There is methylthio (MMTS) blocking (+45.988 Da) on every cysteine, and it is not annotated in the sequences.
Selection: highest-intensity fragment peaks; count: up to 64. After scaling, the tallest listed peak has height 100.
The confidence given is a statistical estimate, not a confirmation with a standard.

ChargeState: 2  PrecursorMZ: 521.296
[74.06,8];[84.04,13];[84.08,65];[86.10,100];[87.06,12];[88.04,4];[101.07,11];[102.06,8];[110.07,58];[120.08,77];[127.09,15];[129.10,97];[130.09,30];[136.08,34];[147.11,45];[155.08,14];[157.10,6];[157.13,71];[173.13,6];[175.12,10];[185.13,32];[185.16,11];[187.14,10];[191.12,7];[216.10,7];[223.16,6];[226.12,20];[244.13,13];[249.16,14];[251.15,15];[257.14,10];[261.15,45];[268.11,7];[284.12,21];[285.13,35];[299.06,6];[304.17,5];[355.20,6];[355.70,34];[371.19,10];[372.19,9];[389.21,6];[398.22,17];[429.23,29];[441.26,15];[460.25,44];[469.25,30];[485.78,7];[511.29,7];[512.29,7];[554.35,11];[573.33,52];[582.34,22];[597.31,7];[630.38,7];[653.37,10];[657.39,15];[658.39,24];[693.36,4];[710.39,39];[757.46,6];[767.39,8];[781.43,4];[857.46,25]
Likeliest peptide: ALFHLAQNK
Assignment confidence: very strong
Modified residues: none; Chemical formula: C48H76N14O12; Theoretical neutral mass: 1040.5767 Da; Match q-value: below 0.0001; Species: Saccharomyces cerevisiae; Measured neutral mass: 1040.577 Da; Order taken from the database: none
Peak assignments: 84.04 Q-NH3 immonium, 84.08 K-NH3 immonium, 86.10 L/I immonium, 87.06 N immonium, 101.07 Q immonium, 110.07 H immonium, 120.08 F immonium, 129.10 y1-H2O, 130.09 y1-NH3, 147.11 y1, 157.13 a2, 185.13 b2, 223.16 HL-CO internal, 244.13 y2-NH3, 251.15 HL internal, 257.14 FH-CO internal, 261.15 y2, 285.13 FH internal, 355.70 y6^2+, 372.19 y3-NH3, 389.21 y3, 398.22 LFH internal, 429.23 y7^2+, 441.26 a4, 460.25 y4, 469.25 b4, 485.78 y8^2+, 512.29 parent-H2O^2+, 573.33 y5, 582.34 b5, 653.37 b6, 693.36 y6-NH3, 710.39 y6, 781.43 b7, 857.46 y7

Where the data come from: Species sampled: Saccharomyces cerevisiae. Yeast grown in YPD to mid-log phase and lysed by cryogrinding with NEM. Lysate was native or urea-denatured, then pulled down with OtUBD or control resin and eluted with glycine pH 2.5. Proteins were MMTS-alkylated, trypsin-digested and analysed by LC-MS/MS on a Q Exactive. Conditions of this sample: material: whole cell lysate, affinity pulldown eluate; medium: YPD; time: mid-exponential phase. Protein digestion was performed with trypsin. Spectra from Q Exactive.